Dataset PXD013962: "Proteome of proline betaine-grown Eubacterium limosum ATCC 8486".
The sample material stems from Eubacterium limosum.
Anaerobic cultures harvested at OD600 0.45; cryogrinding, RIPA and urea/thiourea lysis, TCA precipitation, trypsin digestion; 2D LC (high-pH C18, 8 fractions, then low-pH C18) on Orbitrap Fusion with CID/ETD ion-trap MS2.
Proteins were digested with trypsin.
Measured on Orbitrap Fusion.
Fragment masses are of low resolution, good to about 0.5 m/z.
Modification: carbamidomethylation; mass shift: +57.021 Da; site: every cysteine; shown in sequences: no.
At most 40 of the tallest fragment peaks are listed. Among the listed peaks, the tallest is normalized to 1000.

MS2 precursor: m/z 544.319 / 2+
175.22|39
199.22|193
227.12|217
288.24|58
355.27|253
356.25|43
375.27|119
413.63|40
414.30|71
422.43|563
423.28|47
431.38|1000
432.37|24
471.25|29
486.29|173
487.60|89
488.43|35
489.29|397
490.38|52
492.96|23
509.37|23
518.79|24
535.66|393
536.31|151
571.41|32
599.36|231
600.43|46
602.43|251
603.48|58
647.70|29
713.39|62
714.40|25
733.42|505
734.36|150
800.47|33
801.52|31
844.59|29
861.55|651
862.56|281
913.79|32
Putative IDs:
1) LIQMINSLR [secure, 99%]
Chemical formula: C47H86N14O13S; Backbone bonds with an ion: 8 of 8; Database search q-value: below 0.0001; Observed mass: 1086.623 Da
Peak annotations:
y1: 175.22
y2: 288.24
y3: 375.27
y4: 489.29
y5: 602.43
y6: 733.42
y7: 861.55
y7²⁺: 431.38
y8²⁺: 487.60
b2: 227.12
b3: 355.27
b4: 486.29
b5: 599.36
b6: 713.39
b7: 800.47
y4-H2O: 471.25
y7-H2O²⁺: 422.43
a2: 199.22
a5: 571.41
precursor-H2O²⁺: 535.66
b3 isotope: 356.25
y4 isotope: 490.38
b5 isotope: 600.43
y5 isotope: 603.48
b6 isotope: 714.40
y6 isotope: 734.36
y7 isotope: 862.56